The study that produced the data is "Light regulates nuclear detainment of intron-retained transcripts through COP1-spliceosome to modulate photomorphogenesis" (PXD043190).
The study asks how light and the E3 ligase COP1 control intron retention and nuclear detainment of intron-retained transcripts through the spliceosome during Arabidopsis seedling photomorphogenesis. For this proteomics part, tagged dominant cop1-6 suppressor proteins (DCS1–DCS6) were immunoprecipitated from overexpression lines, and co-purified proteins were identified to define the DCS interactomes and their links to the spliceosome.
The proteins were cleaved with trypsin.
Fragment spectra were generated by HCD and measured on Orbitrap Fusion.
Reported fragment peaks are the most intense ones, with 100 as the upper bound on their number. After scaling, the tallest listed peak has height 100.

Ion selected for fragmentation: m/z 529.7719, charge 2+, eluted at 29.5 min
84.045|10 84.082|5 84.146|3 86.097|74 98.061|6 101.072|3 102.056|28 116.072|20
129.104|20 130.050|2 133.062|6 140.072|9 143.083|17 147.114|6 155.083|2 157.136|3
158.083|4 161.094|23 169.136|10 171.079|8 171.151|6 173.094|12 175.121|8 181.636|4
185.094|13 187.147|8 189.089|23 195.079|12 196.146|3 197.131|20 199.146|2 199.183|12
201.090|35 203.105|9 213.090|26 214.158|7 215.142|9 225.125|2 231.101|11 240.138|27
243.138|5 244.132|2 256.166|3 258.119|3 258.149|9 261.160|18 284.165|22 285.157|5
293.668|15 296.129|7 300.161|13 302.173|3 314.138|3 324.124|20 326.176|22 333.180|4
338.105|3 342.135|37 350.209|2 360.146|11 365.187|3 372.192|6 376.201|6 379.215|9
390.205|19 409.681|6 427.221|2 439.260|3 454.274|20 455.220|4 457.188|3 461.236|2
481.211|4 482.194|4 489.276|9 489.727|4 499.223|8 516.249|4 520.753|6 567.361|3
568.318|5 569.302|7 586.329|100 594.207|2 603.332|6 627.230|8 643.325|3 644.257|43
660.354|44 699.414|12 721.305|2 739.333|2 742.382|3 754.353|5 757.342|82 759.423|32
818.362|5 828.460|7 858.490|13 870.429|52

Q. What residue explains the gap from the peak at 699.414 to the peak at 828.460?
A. A difference of 129.046 is observed; it matches glutamate (E), residue mass 129.043.

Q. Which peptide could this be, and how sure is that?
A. {"ETELPVEKN": "very high, 99%"}

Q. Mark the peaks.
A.
- 84.045: imm. E-H2O
- 84.082: imm. K-NH3
- 86.097: imm. L/I
- 102.056: a1
- 133.062: y1
- 203.105: a2
- 213.090: b2-H2O
- 231.101: b2
- 244.132: y2-NH3
- 261.160: y2
- 285.157: y5-NH3++
- 293.668: y5++
- 326.176: internal PVE
- 342.135: b3-H2O
- 350.209: y6++
- 360.146: b3
- 372.192: y3-H2O
- 390.205: y3
- 439.260: internal ELPV
- 454.274: internal PVEK
- 455.220: b4-H2O
- 489.276: y4
- 568.318: y5-H2O
- 569.302: y5-NH3
- 586.329: y5
- 699.414: y6
- 828.460: y7

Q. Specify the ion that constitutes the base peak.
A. m/z 586.329 corresponds to y5, i.e. the last 5 residues (PVEKN), charge 1+.

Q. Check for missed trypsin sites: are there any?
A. Yes, 1: after K8.

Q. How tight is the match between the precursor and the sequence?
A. The theoretical value, m/z 529.7719, yields a relative error of +0.1 ppm.

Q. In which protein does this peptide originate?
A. YTH domain-containing protein ECT3 (ECT3, F4K1Z0), residues 481 to 489 (other genes whose proteins hold it: 3).